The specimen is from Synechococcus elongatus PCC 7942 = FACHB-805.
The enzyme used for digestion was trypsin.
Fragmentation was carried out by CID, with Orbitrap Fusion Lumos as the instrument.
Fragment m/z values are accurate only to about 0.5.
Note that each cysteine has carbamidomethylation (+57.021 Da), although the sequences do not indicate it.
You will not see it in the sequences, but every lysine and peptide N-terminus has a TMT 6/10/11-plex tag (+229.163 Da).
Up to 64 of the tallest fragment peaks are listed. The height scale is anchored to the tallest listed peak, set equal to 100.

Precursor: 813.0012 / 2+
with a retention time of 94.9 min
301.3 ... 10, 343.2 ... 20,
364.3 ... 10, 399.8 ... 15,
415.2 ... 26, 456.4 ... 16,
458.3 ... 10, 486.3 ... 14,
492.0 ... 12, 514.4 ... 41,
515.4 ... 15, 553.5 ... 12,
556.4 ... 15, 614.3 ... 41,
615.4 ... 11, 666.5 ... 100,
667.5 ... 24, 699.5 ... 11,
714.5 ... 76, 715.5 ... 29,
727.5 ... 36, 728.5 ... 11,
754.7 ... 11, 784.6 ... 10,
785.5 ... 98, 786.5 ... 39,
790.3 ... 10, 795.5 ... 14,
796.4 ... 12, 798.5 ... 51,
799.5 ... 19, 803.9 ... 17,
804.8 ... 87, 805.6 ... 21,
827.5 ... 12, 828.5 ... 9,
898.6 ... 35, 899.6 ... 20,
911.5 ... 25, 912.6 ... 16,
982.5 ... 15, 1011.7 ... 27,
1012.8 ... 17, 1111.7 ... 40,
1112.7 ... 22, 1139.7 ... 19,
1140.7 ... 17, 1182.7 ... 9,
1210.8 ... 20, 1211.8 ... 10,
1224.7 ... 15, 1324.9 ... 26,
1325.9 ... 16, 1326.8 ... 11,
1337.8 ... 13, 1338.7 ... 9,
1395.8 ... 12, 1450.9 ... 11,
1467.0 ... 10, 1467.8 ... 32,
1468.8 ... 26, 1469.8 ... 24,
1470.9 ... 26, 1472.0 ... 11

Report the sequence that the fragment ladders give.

Precursor m/z 813.0012, charge 2+, neutral mass 1623.988 Da.

y ladder, read from the C-terminal end, beginning with water plus a proton (19.018):
y(n) 514.4: +495.4 = a stretch of undetermined residues
y(n) 714.5: +200.1 = a gap that could be A + E, or L/I + S, or T + V
y(n) 827.5: +113.0 = L/I
y(n) 898.6: +71.1 = A
y(n) 1011.7: +113.1 = L/I
y(n) 1139.7: +128.0 = Q
y(n) 1210.8: +71.1 = A
y(n) 1324.9: +114.1 = N
Going from the last y ion to the whole peptide (MH+): 300.1 = A with the terminal +229.16

b fragments, read from the N-terminus, starting with one proton (1.007):
b1 301.3: +300.3 = A with the terminal +229.16
b2 415.2: +113.9 = N
b3 486.3: +71.1 = A
b4 614.3: +128.0 = Q
b5 727.5: +113.2 = L/I
b6 798.5: +71.0 = A
b7 911.5: +113.0 = L/I
b8 982.5: +71.0 = A
b9 1111.7: +129.2 = E
b10 1224.7: +113.0 = L/I
b11 1337.8: +113.1 = L/I
b12 1450.9: +113.1 = L/I
MH+ less water exceeds the last b ion by 156.1, corresponding to R

The spectrum matches ANAQLAIAEILLR, whose calculated mass is 1623.987 Da. The ladders do not distinguish L from I.

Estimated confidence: 0.99
Peak annotations:
714.5	y6
798.5	b6
614.3	b4
514.4	y4
1111.7	b9
727.5	b5
898.6	y8
715.5	y6 isotope
1011.7	y9
415.2	b2
1324.9	y12
911.5	b7
1112.7	b9 isotope
899.6	y8 isotope
1210.8	y11
799.5	b6 isotope
1139.7	y10
1140.7	y10 isotope
1012.8	y9 isotope
803.9	precursor-18^2+
912.6	b7 isotope
1325.9	y12 isotope
515.4	y4 isotope
1224.7	b10
982.5	b8
486.3	b3
1337.8	b11
827.5	y7
615.4	b4 isotope
728.5	b5 isotope
1450.9	b12
699.5	a5
1211.8	y11 isotope
458.3	a3
301.3	b1
1338.7	b11 isotope